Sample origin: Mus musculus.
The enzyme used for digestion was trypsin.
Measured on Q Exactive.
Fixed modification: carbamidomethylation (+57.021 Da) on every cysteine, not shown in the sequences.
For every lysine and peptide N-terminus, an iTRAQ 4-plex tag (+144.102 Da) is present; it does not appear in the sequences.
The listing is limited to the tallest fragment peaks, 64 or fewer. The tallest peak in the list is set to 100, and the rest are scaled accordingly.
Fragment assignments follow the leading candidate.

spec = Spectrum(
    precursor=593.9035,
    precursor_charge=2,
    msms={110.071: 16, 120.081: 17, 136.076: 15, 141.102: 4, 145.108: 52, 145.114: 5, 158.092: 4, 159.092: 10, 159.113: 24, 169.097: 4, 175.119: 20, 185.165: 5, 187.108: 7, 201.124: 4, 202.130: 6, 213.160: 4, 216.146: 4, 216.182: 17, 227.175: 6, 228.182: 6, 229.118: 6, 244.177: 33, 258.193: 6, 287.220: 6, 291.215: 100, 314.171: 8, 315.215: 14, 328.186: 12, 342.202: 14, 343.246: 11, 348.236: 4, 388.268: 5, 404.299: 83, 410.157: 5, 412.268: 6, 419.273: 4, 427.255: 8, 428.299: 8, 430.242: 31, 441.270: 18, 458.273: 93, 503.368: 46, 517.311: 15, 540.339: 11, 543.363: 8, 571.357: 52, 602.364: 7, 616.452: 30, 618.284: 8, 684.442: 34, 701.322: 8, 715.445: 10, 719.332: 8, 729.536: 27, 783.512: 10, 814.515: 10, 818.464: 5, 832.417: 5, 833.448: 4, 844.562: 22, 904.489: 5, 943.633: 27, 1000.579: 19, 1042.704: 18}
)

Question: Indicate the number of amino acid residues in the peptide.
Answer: 8 residues.

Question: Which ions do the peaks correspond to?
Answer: 291.215 (y1 +K), 404.299 (y2 +I), 503.368 (y3 +V), 616.452 (y4 +L), 729.536 (y5 +L), 844.562 (y6 +D), 943.633 (y7 +V), 244.177 (b1 +V), 343.246 (b2 +V), 458.273 (b3 +D), 571.357 (b4 +L), 684.442 (b5 +L), 783.512 (b6 +V), 216.182 (a1), 543.363 (a4), 185.165 (int LV-28), 201.124 (int DL-28), 213.160 (int LV), 227.175 (int LL), 229.118 (int DL), 328.186 (int VDL), 342.202 (int DLL), 441.270 (int VDLL), 145.108 (tag ion)

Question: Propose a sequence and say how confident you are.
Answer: VVDLLVIK [near certain]